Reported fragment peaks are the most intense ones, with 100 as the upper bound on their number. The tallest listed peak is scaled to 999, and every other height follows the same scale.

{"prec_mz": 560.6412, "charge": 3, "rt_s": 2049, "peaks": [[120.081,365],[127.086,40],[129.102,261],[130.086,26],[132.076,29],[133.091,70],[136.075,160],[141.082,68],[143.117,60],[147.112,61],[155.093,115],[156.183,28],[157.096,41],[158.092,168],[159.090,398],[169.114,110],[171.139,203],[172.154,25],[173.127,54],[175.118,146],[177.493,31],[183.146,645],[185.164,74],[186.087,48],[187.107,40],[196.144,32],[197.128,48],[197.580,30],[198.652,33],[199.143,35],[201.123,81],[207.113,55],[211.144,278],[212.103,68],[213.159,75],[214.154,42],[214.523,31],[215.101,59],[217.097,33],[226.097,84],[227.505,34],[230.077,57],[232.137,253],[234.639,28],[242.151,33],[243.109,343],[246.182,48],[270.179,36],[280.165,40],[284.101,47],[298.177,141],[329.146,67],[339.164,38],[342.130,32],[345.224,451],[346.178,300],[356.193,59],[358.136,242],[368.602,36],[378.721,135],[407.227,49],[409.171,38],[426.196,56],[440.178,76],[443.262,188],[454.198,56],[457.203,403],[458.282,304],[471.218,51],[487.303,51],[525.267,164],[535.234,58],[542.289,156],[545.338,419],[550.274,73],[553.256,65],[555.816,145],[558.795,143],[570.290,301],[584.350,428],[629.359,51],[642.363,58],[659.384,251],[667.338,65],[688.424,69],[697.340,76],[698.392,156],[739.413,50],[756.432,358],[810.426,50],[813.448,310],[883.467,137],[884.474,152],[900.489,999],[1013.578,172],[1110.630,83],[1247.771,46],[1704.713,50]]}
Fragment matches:
y1	175.118
y2	232.137
y3	345.224
y5	545.338
y6	659.384
y7	756.432
y7++	378.721
y8	813.448
y8++	407.227
y9	900.489
y10	1013.578
y11	1110.630
y11++	555.816
b2	215.101
b3	329.146
b4	457.203
b5	570.290
b6	667.338
y1-NH3	158.092
y6-NH3	642.363
y7-NH3	739.413
y9-NH3	883.467
b4-NH3	440.178
b5-NH3	553.256
a2	187.107
a5	542.289
int(LS-CO)	173.127
int(LS)	201.123
int(IP)	211.144
int(PN)	212.103
int(QI-CO)	214.154
int(DN)	230.077
int(QI)	242.151
int(NQ)	243.109
int(PLS-H2O)	280.165
int(PLS)	298.177
int(NQI)	356.193
int(DNQ)	358.136
int(DNQI)	471.218
y9-NH3 isotope	884.474
Match: VDNQIPLSGPNSIIGR - 99%
Formula: C72H122N22O24
Calculated mass: 1678.9002 Da
Explained intensity: 54%
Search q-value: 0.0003
Order not shown by the fragments: V1-D2, S12-I13

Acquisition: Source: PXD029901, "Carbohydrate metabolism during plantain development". The biological source of the sample is Musa AAB Group. Lyophilized fruit pulp; phenol extraction with ammonium acetate precipitation; 20 µg protein trypsin digested, C18 spin column cleanup; Ultimate 3000 UPLC with Q Exactive Orbitrap; label-free quantification in Progenesis with Mascot search. The sample: material: fruit pulp; extract: phenol extraction, ammonium acetate precipitation, tryptic digest. Digest: trypsin. Acquired on Q Exactive.